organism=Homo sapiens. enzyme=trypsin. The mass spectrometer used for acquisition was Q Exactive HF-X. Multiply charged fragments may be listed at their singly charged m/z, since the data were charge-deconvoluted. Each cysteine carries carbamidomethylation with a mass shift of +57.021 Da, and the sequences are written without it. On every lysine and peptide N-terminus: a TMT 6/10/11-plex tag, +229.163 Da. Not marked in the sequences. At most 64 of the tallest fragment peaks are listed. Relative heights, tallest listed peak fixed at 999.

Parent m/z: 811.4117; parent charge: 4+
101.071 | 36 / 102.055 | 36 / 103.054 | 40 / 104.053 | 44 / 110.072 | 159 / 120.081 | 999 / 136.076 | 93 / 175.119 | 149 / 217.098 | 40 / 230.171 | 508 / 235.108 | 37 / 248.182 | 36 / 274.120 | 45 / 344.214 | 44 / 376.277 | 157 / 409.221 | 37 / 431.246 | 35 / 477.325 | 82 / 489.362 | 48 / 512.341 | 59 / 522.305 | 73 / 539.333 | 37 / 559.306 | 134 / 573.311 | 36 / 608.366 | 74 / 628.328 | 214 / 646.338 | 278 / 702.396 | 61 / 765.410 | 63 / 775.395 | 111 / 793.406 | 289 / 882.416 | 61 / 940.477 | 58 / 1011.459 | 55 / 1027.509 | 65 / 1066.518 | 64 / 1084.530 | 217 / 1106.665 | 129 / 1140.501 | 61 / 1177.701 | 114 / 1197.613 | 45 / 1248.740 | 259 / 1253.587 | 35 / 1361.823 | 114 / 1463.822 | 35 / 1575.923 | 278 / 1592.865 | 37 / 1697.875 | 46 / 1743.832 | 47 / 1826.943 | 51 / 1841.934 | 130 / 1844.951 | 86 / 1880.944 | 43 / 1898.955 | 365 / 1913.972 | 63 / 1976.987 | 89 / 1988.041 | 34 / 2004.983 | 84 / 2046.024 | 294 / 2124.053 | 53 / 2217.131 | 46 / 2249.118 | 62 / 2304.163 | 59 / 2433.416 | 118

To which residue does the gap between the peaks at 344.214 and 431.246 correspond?
The match is serine (S): gap 87.032, residue mass 87.032.

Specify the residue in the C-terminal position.
The residue is arginine (R).

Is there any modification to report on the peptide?
No, none to report.

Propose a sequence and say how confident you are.
NSQSFFSGLFGGSSKIEEACEIYAR
Reliability: secure

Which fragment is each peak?
  120.081 immonium F
  230.171 tag ion
  1898.955 y15
  2046.024 y16
  793.406 b5
  646.338 b4
  1084.530 b8
  628.328 b4-H2O
  175.119 y1
  559.306 b3
  1841.934 y14
  775.395 b5-H2O
  136.076 immonium Y
  522.305 y4
  1027.509 b7
  1066.518 b8-H2O
  765.410 a5
  1140.501 y9
  882.416 y7
  940.477 b6
  1011.459 y8
  1697.875 y12
  1197.613 b9
  344.214 b1
  1880.944 y15-H2O
  217.098 int(SF-H2O)
  235.108 int(SF)
  409.221 y3
  102.055 immonium E
  101.071 immonium Q
  1253.587 y10
  431.246 b2

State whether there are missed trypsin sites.
1 left uncut: after K15.

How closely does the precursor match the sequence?
A theoretical m/z of 811.4103 puts the error at +1.8 ppm.

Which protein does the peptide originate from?
Alpha-soluble NSF attachment protein (NAPA, P54920), residues 23 to 47.